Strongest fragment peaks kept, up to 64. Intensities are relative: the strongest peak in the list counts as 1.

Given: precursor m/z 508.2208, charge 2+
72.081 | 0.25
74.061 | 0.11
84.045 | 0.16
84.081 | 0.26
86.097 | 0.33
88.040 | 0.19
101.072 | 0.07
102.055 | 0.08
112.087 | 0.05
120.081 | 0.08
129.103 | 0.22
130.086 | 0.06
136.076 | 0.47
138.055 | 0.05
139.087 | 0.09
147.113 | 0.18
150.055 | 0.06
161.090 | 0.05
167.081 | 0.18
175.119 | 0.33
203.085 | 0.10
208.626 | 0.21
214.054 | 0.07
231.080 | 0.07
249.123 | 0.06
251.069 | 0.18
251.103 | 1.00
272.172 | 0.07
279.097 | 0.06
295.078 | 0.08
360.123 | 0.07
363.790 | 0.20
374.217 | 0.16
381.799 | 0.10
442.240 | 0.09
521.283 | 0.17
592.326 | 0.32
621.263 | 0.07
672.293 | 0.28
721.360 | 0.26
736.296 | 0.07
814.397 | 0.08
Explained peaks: 175.119 = y_1+ +R, 374.217 = y_3+ +AQ, 521.283 = y_4+ +F, 592.326 = y_5+ +A, 721.360 = y_6+ +E, 295.078 = b_2+ +M[+15.9949]M[+15.9949], 231.080 = b_2-CH4SO+, 360.123 = b_3-CH4SO+, 84.045 = E-H2O immonium, 101.072 = Q immonium, 102.055 = E immonium, 112.087 = R-NH3 immonium, 120.081 = F immonium
Peptide: M[+15.9949]M[+15.9949]EAFAQR
Certainty: almost certain, 99%
PTMs: oxidation on M1 and oxidation on M2
Calculated monoisotopic mass: 1014.4263 Da
Share of listed intensity explained: 27%
Neutral mass: 1014.427 Da
Order not shown by the fragments: A6-Q7

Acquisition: Origin (species): Homo sapiens. Protease: trypsin. Mass spectrometer: Q Exactive HF. Fragmentation method: HCD.